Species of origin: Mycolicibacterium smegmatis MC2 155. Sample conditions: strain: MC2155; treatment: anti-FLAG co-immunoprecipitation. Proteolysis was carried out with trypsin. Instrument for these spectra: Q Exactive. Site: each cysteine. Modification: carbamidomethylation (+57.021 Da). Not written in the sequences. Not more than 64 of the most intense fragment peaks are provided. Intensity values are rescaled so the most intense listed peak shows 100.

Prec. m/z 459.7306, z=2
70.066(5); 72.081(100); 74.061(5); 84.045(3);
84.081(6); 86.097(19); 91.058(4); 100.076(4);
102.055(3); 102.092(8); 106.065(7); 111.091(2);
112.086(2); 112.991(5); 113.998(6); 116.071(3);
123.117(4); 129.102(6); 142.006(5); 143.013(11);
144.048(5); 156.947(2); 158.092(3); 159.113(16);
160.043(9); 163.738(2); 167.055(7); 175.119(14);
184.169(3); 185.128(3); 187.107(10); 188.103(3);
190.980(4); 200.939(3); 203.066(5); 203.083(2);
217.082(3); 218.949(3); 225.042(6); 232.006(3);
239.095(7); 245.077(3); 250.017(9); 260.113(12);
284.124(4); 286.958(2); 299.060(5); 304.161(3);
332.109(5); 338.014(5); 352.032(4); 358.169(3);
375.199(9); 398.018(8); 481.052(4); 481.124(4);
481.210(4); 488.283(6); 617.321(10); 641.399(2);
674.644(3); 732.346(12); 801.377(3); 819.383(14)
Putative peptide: VSDELAER
Chance of being right: 0.99
Mods: none | Calculated monoisotopic mass: 917.4454 Da | Explained intensity: 55% | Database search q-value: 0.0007 | Measured neutral mass: 917.447 Da | Residues whose order the peaks leave open: none
Peak assignments:
72.081	imm V
86.097	imm L/I
159.113	a2
819.383	y7
175.119	y1
732.346	y6
617.321	y5
187.107	b2
375.199	y3
488.283	y4
203.066	int. SD
332.109	int. SDE
284.124	b3-H2O
801.377	y7-H2O
158.092	y1-NH3
102.055	imm E
245.077	int. DE
304.161	y2
217.082	int. DE-CO
84.045	imm E-H2O
185.128	int. LA
358.169	y3-NH3
112.086	imm R-NH3